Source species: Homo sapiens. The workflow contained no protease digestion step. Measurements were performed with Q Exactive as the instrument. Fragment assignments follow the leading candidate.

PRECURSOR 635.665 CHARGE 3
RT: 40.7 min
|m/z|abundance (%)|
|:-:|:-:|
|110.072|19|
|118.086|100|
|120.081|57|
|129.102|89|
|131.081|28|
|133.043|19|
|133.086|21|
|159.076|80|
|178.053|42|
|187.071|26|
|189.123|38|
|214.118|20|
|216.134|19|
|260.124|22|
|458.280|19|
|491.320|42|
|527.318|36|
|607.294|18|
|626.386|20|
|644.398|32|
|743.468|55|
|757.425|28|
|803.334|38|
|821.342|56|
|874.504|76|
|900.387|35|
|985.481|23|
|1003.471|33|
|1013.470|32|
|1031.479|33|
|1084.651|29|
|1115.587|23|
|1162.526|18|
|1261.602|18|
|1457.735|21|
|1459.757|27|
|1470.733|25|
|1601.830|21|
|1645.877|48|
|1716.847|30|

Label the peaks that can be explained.
y1 = 118.086, a2 = 131.081, Imm-C(cam) = 133.043, b2 = 159.076, internal-GE = 187.071, y2 = 189.123, internal-SK = 216.134, b3 = 260.124, internal-MVKV = 458.280, y6-H2O = 626.386, y6 = 644.398, y7 = 743.468, b8-H2O = 803.334, b8 = 821.342, y8 = 874.504, b9-H2O = 900.387, b10-H2O = 1013.470, b10 = 1031.479, y10 = 1084.651, b11 = 1162.526, b12 = 1261.602, b14-H2O = 1470.733, b15 = 1601.830, y15 = 1645.877, b16 = 1716.847

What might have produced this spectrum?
{"TGTGESKC(+57.02)PLMVKVLDAV": "99%"}